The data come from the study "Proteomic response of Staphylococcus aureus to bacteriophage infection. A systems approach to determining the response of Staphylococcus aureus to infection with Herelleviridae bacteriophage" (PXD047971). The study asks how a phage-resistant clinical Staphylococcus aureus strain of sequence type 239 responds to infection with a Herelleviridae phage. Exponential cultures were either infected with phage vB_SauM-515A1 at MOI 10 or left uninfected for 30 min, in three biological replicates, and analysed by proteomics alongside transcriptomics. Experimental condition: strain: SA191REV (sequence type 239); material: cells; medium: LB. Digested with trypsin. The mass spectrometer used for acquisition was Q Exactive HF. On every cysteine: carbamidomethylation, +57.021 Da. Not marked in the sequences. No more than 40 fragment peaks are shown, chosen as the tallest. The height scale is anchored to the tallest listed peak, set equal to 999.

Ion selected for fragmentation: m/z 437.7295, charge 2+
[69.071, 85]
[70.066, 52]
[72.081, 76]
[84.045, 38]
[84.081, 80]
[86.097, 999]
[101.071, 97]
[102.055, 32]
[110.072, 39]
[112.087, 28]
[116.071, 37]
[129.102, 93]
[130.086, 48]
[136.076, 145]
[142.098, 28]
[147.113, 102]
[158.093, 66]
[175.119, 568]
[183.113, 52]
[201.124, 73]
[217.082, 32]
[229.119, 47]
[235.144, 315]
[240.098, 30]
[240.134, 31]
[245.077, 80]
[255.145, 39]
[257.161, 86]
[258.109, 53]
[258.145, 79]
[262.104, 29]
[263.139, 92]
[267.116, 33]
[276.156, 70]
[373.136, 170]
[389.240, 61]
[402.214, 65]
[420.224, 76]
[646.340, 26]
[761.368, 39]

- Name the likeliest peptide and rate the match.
  IDEQIEK
How sure: near certain
Competing matches: none

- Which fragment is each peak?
  147.113 [y(1)] | 276.156 [y(2)] | 389.240 [y(3)] | 646.340 [y(5)] | 761.368 [y(6)] | 229.119 [b(2)] | 129.102 [y(1)-H2O] | 130.086 [y(1)-NH3] | 258.145 [y(2)-H2O] | 201.124 [a(2)] | 373.136 [int DEQ] | 84.045 [immonium E-H2O] | 84.081 [immonium K-NH3] | 86.097 [immonium L/I] | 101.071 [immonium Q] | 102.055 [immonium E]

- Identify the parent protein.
  Foldase protein PrsA (prsA, P60747), residues 81 to 87.

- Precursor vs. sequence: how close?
  Calc. m/z 437.7295, error +0.1 ppm.

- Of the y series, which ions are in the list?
  y1, y2, y3, y5 and y6.

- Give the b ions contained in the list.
  b2.